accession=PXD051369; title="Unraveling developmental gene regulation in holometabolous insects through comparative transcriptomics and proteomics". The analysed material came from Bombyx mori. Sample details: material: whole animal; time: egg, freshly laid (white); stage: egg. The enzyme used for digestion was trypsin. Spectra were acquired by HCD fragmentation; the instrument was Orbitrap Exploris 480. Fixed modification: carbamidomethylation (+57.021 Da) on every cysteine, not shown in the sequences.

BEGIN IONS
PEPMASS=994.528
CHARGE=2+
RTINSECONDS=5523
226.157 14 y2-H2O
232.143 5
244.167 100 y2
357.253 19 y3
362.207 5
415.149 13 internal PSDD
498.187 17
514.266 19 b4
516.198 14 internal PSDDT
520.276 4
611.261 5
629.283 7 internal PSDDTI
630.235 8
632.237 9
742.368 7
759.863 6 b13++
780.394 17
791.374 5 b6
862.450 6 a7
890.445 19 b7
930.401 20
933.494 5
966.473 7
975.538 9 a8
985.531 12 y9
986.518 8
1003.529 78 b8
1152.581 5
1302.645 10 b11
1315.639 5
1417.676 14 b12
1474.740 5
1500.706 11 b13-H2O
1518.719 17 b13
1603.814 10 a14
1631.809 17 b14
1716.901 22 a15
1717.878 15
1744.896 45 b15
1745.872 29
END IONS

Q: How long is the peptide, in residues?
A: 17 residues long.

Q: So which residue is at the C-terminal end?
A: Lysine (K)

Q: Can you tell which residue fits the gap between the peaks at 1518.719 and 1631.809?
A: The spacing comes out at 113.090. That corresponds to leucine or isoleucine (L/I), residue mass 113.084.

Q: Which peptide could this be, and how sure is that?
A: RIEDYNVLPSDDTILPK - 99%

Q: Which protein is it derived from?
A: Mitochondrial ATP synthase regulatory component factor B (A0A8R1WLB2), residues 100 to 116.

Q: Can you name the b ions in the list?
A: b4, b6, b7, b8, b11, b12, b13, b14 and b15.

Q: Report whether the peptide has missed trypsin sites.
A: Number missed: 1, directly after R1.